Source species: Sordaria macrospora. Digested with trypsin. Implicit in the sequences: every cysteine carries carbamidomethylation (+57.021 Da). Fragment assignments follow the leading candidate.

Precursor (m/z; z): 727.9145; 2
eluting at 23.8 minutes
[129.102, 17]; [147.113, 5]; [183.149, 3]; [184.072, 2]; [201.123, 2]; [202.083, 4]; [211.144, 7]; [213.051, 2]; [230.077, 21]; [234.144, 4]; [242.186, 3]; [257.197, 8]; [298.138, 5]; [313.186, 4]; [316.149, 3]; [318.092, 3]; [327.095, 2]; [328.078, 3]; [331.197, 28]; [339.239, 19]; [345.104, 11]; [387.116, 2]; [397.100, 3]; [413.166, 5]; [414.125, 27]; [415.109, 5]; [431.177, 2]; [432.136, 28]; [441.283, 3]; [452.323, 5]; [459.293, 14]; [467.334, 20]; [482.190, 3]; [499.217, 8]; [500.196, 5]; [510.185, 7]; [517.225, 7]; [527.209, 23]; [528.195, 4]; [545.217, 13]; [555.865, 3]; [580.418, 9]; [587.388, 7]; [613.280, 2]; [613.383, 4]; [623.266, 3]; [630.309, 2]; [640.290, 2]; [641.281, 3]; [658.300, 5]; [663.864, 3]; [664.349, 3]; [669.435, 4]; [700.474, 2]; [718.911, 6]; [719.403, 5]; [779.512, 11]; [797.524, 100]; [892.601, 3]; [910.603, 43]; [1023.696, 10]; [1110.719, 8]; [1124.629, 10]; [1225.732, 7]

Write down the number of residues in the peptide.
A total of 13 residues.

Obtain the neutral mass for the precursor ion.
By the relation M = (m/z − 1.00728) × 2, M is 1453.814 Da.

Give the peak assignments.
147.113 -> y(1) +K, 234.144 -> y(2) +S, 331.197 -> y(3) +P, 459.293 -> y(4) +K, 587.388 -> y(5) +K, 700.474 -> y(6) +L, 797.524 -> y(7) +P, 910.603 -> y(8) +L, 1023.696 -> y(9) +I, 1110.719 -> y(10) +S, 555.865 -> y(10)²⁺, 613.383 -> y(11)²⁺ +D, 230.077 -> b(2) +ND, 345.104 -> b(3) +D, 432.136 -> b(4) +S, 545.217 -> b(5) +I, 658.300 -> b(6) +L, 1124.629 -> b(10), 129.102 -> y(1)-H2O, 313.186 -> y(3)-H2O, 441.283 -> y(4)-H2O, 779.512 -> y(7)-H2O, 892.601 -> y(8)-H2O, 213.051 -> b(2)-NH3, 327.095 -> b(3)-H2O, 328.078 -> b(3)-NH3, 414.125 -> b(4)-H2O, 415.109 -> b(4)-NH3, 527.209 -> b(5)-H2O, 528.195 -> b(5)-NH3, 640.290 -> b(6)-H2O, 641.281 -> b(6)-NH3, 202.083 -> a(2), 517.225 -> a(5), 630.309 -> a(6), 718.911 -> parent-H2O²⁺, 719.403 -> parent-NH3²⁺, 183.149 -> int LP-CO, 201.123 -> int SI, 211.144 -> int LP, 242.186 -> int LK, 257.197 -> int KK, 298.138 -> int DSI-H2O, 316.149 -> int DSI, 318.092 -> int DDS, 339.239 -> int PLK, 431.177 -> int DDSI, 452.323 -> int LPLK, 467.334 -> int PLKK

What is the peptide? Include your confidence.
NDDSILPLKKPSK
Assignment confidence: firm, 99%

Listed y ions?
y1, y2, y3, y4, y5, y6, y7, y8, y9, y10 and y11.